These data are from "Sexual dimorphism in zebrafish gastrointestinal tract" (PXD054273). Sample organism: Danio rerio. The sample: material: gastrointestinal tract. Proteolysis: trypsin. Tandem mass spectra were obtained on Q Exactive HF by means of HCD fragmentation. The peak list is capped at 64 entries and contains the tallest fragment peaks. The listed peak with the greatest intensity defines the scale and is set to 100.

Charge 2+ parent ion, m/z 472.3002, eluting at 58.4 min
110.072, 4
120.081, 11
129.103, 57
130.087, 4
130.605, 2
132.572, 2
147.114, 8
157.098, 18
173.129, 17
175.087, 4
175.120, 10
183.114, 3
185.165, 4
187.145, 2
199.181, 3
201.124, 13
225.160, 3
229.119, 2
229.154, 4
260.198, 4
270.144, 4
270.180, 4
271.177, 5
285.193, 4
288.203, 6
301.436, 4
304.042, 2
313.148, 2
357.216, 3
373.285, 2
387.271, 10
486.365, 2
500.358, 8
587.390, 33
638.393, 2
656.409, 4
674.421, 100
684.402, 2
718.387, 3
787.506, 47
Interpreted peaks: 674.421 y6, 129.103 a2, 787.506 y7, 587.390 y5, 157.098 b2, 173.129 IS-CO internal, 201.124 IS internal, 175.120 y1, 387.271 y3, 500.358 y4, 288.203 y2, 271.177 y2-NH3, 270.180 b3, 285.193 y5-H2O²⁺, 357.216 b4, 183.114 IS-H2O internal, 638.393 b7-H2O
Match: GVISSLVLR
P(correct): 0.99
Formula: C42H78N12O12; Calculated monoisotopic mass: 942.5862 Da; Mass error: -0.4 ppm; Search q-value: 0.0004; Observed mass: 942.586 Da; Residues the ladder does not order: G1-V2